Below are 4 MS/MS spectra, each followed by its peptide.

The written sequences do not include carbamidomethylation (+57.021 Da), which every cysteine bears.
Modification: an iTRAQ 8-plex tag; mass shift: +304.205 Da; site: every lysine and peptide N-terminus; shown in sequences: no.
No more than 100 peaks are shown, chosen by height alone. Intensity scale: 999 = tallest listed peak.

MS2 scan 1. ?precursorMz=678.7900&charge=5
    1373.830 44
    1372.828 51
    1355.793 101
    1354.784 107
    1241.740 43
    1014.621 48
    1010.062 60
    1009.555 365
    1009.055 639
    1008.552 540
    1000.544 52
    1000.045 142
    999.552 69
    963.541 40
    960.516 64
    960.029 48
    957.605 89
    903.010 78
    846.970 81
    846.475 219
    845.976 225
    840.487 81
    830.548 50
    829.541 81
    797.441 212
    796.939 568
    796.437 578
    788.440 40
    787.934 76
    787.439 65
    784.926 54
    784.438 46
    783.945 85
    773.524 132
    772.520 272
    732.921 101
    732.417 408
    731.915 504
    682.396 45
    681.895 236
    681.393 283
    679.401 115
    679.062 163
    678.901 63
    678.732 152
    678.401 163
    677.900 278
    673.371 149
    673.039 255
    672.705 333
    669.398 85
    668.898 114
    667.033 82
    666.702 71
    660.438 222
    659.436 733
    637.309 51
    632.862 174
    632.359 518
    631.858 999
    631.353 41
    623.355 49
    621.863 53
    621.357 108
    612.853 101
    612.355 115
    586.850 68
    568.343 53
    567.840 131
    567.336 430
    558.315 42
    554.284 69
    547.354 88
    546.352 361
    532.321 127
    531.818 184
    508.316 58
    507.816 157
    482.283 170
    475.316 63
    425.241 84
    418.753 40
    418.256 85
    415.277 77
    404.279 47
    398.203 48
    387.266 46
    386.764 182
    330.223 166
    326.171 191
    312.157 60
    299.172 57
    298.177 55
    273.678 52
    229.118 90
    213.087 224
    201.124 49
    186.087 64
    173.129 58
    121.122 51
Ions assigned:
y5 2+	418.256
y6 2+ +Q	482.283
y7 2+ +V	531.818
y8 2+ +A	567.336
y9 2+ +E	631.858
y10 2+ +V	681.393
y11 2+ +T	731.915
y12 2+ +E	796.437
y13 2+ +V	845.976
y15 2+ +DI	960.029
y16 2+ +P	1008.552
y16 3+	672.705
b1 +V	404.279
b2 +A	475.316
b3 +A	546.352
b4 +I	659.436
b5 +I	772.520
b6 +G	829.541
b7 +Q	957.605
b8 +G	1014.621
y12-H2O 2+	787.439
y16-H2O 2+	999.552
y16-NH3 2+	1000.045
b12-H2O	1354.784
internal-SI-CO	173.129
internal-GQ	186.087
internal-SI	201.124
internal-PD	213.087
internal-DI	229.118
internal-SIP	298.177
internal-IGQ	299.172
internal-IPD	326.171
internal-PDIV	425.241
internal-PDIVE	554.284
tag reporter	121.122
y7 2+ isotope	532.321
b3 isotope	547.354
y8 2+ isotope	567.840
y8 2+ 2nd isotope	568.343
y9 2+ isotope	632.359
y9 2+ 2nd isotope	632.862
b4 isotope	660.438
y16 3+ isotope	673.039
y16 3+ 2nd isotope	673.371
y10 2+ isotope	681.895
y10 2+ 2nd isotope	682.396
y11 2+ isotope	732.417
y11 2+ 2nd isotope	732.921
b5 isotope	773.524
y12-H2O 2+ isotope	787.934
y12-H2O 2+ 2nd isotope	788.440
y12 2+ isotope	796.939
y12 2+ 2nd isotope	797.441
b6 isotope	830.548
y13 2+ isotope	846.475
y13 2+ 2nd isotope	846.970
y16-NH3 2+ isotope	1000.544
y16 2+ isotope	1009.055
y16 2+ 2nd isotope	1009.555
y16 2+ 3rd isotope	1010.062
b12-H2O isotope	1355.793
Sequence: VAAIIGQGGTSIPDIVETVEAVQGGNKR as its M+2 isotope [99%]

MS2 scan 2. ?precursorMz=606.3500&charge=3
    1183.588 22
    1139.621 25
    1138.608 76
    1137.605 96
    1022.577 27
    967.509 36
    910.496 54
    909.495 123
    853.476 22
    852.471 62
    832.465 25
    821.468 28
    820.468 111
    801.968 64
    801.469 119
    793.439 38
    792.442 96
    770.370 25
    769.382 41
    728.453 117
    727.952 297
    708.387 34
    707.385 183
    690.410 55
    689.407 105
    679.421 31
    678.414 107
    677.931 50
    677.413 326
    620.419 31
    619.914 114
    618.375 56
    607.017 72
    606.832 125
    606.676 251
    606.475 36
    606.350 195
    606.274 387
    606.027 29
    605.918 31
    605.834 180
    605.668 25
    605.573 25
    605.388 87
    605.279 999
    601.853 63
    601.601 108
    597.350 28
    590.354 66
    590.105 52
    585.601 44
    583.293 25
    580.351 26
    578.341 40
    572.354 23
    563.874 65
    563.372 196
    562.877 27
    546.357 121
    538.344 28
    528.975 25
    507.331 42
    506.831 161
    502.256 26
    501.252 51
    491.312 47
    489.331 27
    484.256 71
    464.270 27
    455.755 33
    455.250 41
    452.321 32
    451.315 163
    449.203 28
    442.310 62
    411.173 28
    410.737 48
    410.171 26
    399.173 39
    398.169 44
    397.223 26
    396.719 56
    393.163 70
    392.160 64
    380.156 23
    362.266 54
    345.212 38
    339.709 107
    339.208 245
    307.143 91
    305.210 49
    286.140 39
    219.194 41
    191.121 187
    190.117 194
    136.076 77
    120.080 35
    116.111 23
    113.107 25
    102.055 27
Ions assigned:
y1 +K	451.315
y2 +E	580.351
y3 +P	677.413
y3 2+	339.208
y4 +D	792.442
y4 2+	396.719
b2 +AL	489.331
b3 +E	618.375
b4 +A	689.407
b5 +Y	852.471
b6 +G	909.495
b7 +L	1022.577
b8 +D	1137.605
internal-GLD	286.140
internal-YGLD	449.203
imm E	102.055
imm Y	136.076
whole tag	305.210
tag reporter	113.107
tag reporter	116.111
y3 2+ isotope	339.709
y4 2+ isotope	397.223
y1 isotope	452.321
y3 isotope	678.414
y3 2nd isotope	679.421
b4 isotope	690.410
y4 isotope	793.439
b5 isotope	853.476
b6 isotope	910.496
b8 isotope	1138.608
b8 2nd isotope	1139.621
Sequence: ALEAYGLDPEK as its M+3 isotope [99%]

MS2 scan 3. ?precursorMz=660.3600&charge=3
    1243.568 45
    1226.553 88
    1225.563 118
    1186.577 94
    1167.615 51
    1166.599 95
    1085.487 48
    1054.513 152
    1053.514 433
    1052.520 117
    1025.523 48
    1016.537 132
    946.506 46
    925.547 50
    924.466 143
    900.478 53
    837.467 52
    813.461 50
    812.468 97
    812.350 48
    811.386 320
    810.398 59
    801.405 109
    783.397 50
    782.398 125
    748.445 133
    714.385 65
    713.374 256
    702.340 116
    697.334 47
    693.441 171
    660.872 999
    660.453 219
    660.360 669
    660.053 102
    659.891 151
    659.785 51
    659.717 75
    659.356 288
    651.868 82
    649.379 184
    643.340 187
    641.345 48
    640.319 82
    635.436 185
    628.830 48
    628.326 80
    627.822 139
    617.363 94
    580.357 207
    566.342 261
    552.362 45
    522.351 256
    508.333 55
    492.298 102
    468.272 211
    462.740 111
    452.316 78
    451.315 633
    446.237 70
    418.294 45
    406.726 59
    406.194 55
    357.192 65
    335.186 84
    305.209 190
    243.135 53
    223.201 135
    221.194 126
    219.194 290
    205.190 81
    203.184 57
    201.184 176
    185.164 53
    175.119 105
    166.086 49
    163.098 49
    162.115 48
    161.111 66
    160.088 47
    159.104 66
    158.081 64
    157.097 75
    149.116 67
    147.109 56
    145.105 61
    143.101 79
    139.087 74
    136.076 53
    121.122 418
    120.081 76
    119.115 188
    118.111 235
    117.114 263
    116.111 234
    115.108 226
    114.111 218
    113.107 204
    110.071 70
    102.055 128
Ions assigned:
y1 +K	451.315
y2 +E	580.357
y3 +I	693.441
b1 +Y	468.272
b3 +SM[Oxidation]	702.340
b4 +V	801.405
b5 +V	900.478
b8 +NDG	1186.577
imm E	102.055
imm Y	136.076
whole tag	305.209
tag reporter	113.107
tag reporter	114.111
tag reporter	115.108
tag reporter	116.111
tag reporter	117.114
tag reporter	118.111
tag reporter	119.115
tag reporter	121.122
y1 isotope	452.316
Sequence: YSM[Oxidation]VVNDGVIEK as its M+1 isotope [85%] or YSM[Oxidation]VVN[Deamidated]DGVIEK [15%]
Deamidation and a 13C precursor both add about 1 Da.

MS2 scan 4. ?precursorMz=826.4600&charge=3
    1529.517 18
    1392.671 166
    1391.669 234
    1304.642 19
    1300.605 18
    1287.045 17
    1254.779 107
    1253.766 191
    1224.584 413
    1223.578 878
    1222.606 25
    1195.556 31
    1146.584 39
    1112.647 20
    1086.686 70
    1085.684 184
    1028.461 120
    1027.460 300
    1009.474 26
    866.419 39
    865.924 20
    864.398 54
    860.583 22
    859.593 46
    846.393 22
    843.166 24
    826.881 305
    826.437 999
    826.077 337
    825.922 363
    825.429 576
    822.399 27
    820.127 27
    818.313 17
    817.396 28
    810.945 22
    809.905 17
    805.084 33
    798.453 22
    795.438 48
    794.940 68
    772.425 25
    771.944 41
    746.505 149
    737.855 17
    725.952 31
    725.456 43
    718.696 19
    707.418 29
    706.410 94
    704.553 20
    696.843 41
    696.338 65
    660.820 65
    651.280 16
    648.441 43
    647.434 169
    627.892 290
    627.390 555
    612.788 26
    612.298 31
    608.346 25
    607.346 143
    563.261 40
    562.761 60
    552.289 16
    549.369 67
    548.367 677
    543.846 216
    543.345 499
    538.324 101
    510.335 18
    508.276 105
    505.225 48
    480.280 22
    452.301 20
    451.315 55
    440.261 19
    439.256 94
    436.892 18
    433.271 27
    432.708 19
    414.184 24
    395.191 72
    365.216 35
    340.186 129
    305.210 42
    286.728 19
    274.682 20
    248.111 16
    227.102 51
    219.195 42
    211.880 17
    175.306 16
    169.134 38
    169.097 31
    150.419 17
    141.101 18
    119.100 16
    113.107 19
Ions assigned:
y1 +K	451.315
y2 +P	548.367
y3 +V	647.434
y4 +V	746.505
y5 +I	859.593
y7 +PE	1085.684
y7 2+	543.345
y9 +PA	1253.766
y9 2+	627.390
y11 2+ +PV	725.456
b1 +Q	433.271
b6	864.398
b7 +Y	1027.460
b9 +PV	1223.578
b11 +PA	1391.669
b6-H2O	846.393
internal-PA-CO	141.101
internal-PA	169.097
internal-PE	227.102
internal-PEI	340.186
internal-PVPA	365.216
internal-PAPE	395.191
internal-PEIV	439.256
internal-PAPEI	508.276
internal-PEIVV	538.324
internal-PAPEIV	607.346
whole tag	305.210
tag reporter	113.107
internal-PEIV isotope	440.261
y7 2+ isotope	543.846
y2 isotope	549.369
internal-PAPEIV isotope	608.346
y9 2+ isotope	627.892
y3 isotope	648.441
y11 2+ isotope	725.952
b7 isotope	1028.461
y7 isotope	1086.686
b9 isotope	1224.584
y9 isotope	1254.779
b11 isotope	1392.671
Sequence: QGDDGSYPVPAPEIVVPK as its M+1 isotope [99%]

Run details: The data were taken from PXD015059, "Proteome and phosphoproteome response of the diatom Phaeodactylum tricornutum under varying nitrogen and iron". The sample originates from Phaeodactylum tricornutum. Trypsin digestion, iTRAQ 8-plex labelling, fractionation, IMAC phosphopeptide enrichment for phospho runs, LC-MS/MS on LTQ Orbitrap Velos or Velos Pro. Proteins were proteolysed with trypsin. The data come from LTQ Orbitrap Velos.